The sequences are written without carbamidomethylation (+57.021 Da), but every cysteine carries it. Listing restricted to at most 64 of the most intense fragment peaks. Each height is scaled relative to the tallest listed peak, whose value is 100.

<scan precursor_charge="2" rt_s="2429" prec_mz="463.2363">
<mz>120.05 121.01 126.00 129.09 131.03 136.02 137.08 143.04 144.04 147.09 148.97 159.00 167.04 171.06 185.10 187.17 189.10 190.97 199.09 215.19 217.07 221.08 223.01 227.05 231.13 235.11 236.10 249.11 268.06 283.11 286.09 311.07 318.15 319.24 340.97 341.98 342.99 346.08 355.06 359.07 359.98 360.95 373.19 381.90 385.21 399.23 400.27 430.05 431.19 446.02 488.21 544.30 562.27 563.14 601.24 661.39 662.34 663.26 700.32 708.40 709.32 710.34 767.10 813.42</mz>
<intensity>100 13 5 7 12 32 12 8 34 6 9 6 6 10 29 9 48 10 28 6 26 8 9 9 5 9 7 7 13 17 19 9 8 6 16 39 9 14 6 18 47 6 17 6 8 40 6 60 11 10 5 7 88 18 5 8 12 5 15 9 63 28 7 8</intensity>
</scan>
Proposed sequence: DTFYITR(+10)
Probability: 99%
Bonds covered: 5 of 6
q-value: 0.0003
Species: Saccharomyces cerevisiae
Assigned peaks: {"y1": 185.10, "y2": 286.09, "y3": 399.23, "y4": 562.27, "y5": 709.32, "b2": 217.07, "y1-H2O": 167.04, "y4-H2O": 544.30, "b2-H2O": 199.09, "b3-H2O": 346.08, "a2": 189.10, "imm(F)": 120.05, "imm(Y)": 136.02, "y3 isotope": 400.27, "y4 isotope": 563.14, "y5 isotope": 710.34}

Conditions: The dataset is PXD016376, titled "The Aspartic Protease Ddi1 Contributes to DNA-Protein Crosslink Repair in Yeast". Sample from Saccharomyces cerevisiae. Conditions of this sample: material: chromatin fraction. The peptides come from proteins digested with trypsin. Recorded with HCD fragmentation (instrument: Orbitrap Fusion). Expect fragment mass errors of up to 0.5 m/z.